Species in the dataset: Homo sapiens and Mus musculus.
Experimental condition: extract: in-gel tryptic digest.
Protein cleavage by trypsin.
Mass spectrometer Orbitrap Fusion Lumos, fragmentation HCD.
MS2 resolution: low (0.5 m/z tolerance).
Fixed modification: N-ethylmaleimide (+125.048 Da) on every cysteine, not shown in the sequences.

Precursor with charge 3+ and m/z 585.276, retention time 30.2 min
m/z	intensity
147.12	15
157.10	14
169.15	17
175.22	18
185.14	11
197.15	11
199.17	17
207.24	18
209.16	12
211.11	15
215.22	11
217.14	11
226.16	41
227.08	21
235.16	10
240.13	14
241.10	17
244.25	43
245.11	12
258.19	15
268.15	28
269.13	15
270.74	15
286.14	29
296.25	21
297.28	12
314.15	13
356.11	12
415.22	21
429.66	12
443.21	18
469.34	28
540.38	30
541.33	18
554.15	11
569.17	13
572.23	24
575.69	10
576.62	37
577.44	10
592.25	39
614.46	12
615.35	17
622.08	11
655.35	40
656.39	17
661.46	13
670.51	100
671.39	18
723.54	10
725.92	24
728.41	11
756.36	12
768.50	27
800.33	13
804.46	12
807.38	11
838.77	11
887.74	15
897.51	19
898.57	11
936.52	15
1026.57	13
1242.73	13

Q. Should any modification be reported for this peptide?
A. Yes, it bears acetylation on the N-terminus.

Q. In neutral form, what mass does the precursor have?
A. In daltons, 1752.806, from (m/z − 1.00728) × 3.

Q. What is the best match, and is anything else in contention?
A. (ac)-NEEPSEEEIDAPKPK (prob. 85%); or another sequence or form (prob. 15%)

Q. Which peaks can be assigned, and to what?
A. 147.12 is y1, 244.25 is y2, 469.34 is y4, 235.16 is y4(2+), 540.38 is y5, 270.74 is y5(2+), 655.35 is y6, 768.50 is y7, 897.51 is y8, 1026.57 is y9, 1242.73 is y11, 622.08 is y11(2+), 670.51 is y12(2+), 157.10 is b1, 286.14 is b2, 415.22 is b3, 728.41 is b6, 429.66 is b7(2+), 804.46 is b14(2+), 226.16 is y2-18, 268.15 is b2-18, 258.19 is a2, 656.39 is y6 iso1, 898.57 is y8 iso1

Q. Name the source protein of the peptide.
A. Nucleolar RNA helicase 2 (DDX21, Q9NR30, Homo sapiens), residues 117 to 131.

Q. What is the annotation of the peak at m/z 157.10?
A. The peak at m/z 157.10 is b1: the first residue (N), charge 1+.

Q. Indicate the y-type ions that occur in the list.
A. y1, y2, y4, y5, y6, y7, y8, y9, y11 and y12.